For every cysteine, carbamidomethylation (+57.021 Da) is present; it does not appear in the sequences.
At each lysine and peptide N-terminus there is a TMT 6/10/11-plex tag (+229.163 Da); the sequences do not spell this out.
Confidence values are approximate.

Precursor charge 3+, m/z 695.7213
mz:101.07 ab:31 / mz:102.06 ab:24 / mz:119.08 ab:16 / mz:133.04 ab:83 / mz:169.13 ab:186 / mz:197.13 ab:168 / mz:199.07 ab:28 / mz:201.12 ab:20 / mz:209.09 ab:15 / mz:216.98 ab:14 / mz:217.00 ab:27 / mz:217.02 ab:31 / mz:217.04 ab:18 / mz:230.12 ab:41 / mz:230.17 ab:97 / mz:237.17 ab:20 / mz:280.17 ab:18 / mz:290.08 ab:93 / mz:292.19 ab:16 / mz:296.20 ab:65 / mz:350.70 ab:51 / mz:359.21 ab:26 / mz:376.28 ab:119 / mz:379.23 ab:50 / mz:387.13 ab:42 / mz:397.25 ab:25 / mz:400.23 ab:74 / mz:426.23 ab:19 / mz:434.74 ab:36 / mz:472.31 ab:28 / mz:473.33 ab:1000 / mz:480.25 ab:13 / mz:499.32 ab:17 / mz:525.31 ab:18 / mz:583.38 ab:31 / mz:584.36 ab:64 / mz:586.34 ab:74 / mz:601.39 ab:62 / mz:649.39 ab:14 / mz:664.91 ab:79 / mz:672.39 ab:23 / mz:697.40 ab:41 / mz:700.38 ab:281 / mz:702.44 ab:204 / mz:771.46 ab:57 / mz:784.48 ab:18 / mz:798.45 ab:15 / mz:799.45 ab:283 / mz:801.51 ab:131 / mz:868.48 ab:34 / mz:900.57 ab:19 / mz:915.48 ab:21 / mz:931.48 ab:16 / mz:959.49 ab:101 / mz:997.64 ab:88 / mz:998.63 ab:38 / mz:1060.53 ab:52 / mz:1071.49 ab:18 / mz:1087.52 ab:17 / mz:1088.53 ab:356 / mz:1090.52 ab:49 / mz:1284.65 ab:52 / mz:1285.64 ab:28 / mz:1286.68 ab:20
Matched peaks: 101.07 [imm(Q)] | 102.06 [imm(E)] | 133.04 [imm(C(cam))] | 169.13 [PV-CO internal] | 197.13 [PV internal] | 201.12 [VT internal] | 230.12 [TQ internal] | 230.17 [whole tag] | 237.17 [y2²⁺] | 290.08 [CE internal] | 296.20 [PVV internal] | 359.21 [b1] | 376.28 [y1] | 387.13 [CEP internal] | 397.25 [PVVT internal] | 473.33 [y2] | 499.32 [y7²⁺] | 525.31 [PVVTQ internal] | 583.38 [y3-H2O] | 584.36 [y3-NH3] | 586.34 [b3] | 601.39 [y3] | 672.39 [a4] | 700.38 [b4] | 702.44 [y4] | 771.46 [a5] | 784.48 [y5-NH3] | 799.45 [b5] | 801.51 [y5] | 900.57 [y6] | 959.49 [b6] | 1060.53 [a7] | 1071.49 [b7-NH3] | 1088.53 [b7] | 1284.65 [b9]
Leading candidate: ELNNVCEPVVTQPK
Assignment confidence: 0.99
Modified residues: only the fixed ones | Molecular formula: C85[13C]8H155N21[15N]2O28S | Calculated mass: 2084.1342 Da | Error: +3.8 ppm | Protein: Heat shock protein 105 kDa (Hsph1, Q66HA8) | Species: Rattus norvegicus | Neutral mass: 2084.142 Da

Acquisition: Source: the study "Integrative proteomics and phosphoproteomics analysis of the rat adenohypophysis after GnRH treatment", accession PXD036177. Sample from Rattus norvegicus. Proteins were proteolysed with trypsin. MS instrument: Q Exactive HF | fragmentation: HCD.